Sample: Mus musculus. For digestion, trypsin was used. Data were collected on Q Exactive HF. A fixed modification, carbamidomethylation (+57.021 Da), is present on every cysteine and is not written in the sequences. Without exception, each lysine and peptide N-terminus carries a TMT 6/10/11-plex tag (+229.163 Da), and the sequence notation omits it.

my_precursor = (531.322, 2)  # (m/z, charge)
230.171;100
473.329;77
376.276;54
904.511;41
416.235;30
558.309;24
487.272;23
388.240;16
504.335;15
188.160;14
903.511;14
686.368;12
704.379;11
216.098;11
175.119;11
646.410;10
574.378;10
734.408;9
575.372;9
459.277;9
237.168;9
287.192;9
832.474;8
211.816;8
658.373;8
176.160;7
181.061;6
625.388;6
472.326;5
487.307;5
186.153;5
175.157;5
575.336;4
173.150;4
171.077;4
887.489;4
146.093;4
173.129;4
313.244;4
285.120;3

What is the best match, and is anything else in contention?
* GSGGTPK, probable

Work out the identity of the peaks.
376.276 y1; 473.329 y2; 574.378 y3; 287.192 b1; 686.368 b6; 658.373 a6; 216.098 internal-GGT; 230.171 cleaved tag

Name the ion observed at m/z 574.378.
Peak m/z 574.378 -> y3: the last 3 residues (TPK), charge 1+.

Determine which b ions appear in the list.
b1 and b6.

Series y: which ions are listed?
y1, y2 and y3.

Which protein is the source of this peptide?
Cap-specific mRNA (nucleoside-2'-O-)-methyltransferase 1 (Cmtr1, Q9DBC3), residues 725 to 731.